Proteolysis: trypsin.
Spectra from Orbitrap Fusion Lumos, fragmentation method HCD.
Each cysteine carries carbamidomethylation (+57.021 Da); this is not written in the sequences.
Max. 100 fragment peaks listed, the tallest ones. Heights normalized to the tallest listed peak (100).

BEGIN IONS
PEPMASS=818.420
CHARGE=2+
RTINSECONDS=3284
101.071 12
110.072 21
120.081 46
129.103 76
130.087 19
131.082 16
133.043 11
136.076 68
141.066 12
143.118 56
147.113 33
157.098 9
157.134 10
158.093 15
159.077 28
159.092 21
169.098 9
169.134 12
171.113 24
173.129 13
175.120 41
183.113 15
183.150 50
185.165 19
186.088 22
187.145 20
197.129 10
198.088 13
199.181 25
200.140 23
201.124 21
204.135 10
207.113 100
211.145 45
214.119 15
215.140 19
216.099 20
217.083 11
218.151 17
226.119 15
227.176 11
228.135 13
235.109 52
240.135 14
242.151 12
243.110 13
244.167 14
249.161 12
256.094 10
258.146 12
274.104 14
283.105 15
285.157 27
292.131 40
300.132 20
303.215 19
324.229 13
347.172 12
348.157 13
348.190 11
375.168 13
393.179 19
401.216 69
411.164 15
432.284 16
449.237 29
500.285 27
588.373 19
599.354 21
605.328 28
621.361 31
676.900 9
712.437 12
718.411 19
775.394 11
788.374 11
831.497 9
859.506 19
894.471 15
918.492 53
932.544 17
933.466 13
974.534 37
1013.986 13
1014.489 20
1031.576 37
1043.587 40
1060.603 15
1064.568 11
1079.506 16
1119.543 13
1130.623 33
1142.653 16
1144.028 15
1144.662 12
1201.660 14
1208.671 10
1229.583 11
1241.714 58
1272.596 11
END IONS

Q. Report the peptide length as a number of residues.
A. A total of 16 residues.

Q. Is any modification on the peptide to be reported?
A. No, nothing to report.

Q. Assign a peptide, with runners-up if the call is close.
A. EGNQFQTLLGVTGSGK [confident]

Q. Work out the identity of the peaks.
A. 129.103 y1-H2O, 120.081 F immonium, 147.113 y1, 449.237 y5, 159.077 a2, 605.328 y7, 1014.489 b9-NH3, 130.087 y1-NH3, 718.411 y8, 932.544 y10, 283.105 b3-H2O, 411.164 b4-H2O, 1060.603 y11, 101.071 Q immonium, 348.190 y4, 204.135 y2, 831.497 y9
Likely also present: SADCAGVDFIVVPER (2+, m/z 817.90): 175.120 y1, 274.104 b3, 401.216 y3, 500.285 y4, 599.354 y5, 712.437 y6, 859.506 y7, 974.534 y8, 1130.623 y10, 1201.660 y11